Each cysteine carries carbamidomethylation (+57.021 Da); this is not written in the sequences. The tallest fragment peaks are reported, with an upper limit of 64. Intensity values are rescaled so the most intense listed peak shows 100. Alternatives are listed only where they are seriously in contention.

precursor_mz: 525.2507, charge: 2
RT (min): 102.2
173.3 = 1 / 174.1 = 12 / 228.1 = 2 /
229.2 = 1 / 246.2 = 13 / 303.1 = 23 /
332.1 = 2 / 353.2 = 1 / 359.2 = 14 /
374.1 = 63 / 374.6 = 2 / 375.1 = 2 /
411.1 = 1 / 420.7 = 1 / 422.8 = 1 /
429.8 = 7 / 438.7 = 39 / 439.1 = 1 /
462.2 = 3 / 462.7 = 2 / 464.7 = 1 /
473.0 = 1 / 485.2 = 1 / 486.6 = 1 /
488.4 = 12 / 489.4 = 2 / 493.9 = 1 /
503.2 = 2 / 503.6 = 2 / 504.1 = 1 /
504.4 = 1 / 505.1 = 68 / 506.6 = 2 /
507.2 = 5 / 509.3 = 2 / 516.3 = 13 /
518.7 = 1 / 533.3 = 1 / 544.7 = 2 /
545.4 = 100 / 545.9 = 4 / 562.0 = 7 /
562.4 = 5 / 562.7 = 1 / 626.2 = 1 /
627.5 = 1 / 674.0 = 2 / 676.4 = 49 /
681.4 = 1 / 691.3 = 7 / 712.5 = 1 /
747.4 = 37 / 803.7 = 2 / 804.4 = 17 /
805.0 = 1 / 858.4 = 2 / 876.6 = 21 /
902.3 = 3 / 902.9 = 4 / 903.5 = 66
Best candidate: (+42.01)-MEAMGELVK, very high, 99%
Mods: acetylation on the N-terminus
Formula: C44H76N10O15S2
Explained intensity: 89%
Cleavages seen: 8 of 8
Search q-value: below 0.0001
Protein match: Protein kinase domain-containing protein (AB1Y20_012103, A0AB34IQ98)
Location: 1-9
Species: Prymnesium parvum
Residues whose order the peaks leave open: none
Ion assignments:
173.3 = 1 ? / 174.1 = 12 b1 / 228.1 = 2 y2-H2O /
229.2 = 1 ? / 246.2 = 13 y2 / 303.1 = 23 b2 /
332.1 = 2 ? / 353.2 = 1 ? / 359.2 = 14 y3 /
374.1 = 63 b3 / 374.6 = 2 ? / 375.1 = 2 ? /
411.1 = 1 ? / 420.7 = 1 ? / 422.8 = 1 ? /
429.8 = 7 y8-H2O++ / 438.7 = 39 y8++ / 439.1 = 1 ? /
462.2 = 3 ? / 462.7 = 2 ? / 464.7 = 1 ? /
473.0 = 1 ? / 485.2 = 1 ? / 486.6 = 1 ? /
488.4 = 12 y4 / 489.4 = 2 y4 13C / 493.9 = 1 ? /
503.2 = 2 ? / 503.6 = 2 ? / 504.1 = 1 ? /
504.4 = 1 ? / 505.1 = 68 b4 / 506.6 = 2 ? /
507.2 = 5 ? / 509.3 = 2 ? / 516.3 = 13 prec-H2O++ /
518.7 = 1 ? / 533.3 = 1 ? / 544.7 = 2 ? /
545.4 = 100 y5 / 545.9 = 4 ? / 562.0 = 7 b5 /
562.4 = 5 ? / 562.7 = 1 ? / 626.2 = 1 ? /
627.5 = 1 ? / 674.0 = 2 ? / 676.4 = 49 y6 /
681.4 = 1 ? / 691.3 = 7 b6 / 712.5 = 1 ? /
747.4 = 37 y7 / 803.7 = 2 ? / 804.4 = 17 b7 /
805.0 = 1 ? / 858.4 = 2 ? / 876.6 = 21 y8 /
902.3 = 3 ? / 902.9 = 4 ? / 903.5 = 66 b8

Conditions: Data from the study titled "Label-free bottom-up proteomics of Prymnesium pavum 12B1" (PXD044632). Species of origin: Prymnesium parvum. Sample details: strain: 12B1; material: lyophilized cell pellet; extract: tryptic peptides (urea/SDS lysate). Peptides were generated by digestion with trypsin. The mass spectrometer used was Orbitrap Fusion, with CID as the fragmentation method. MS2 resolution: low (0.5 m/z tolerance).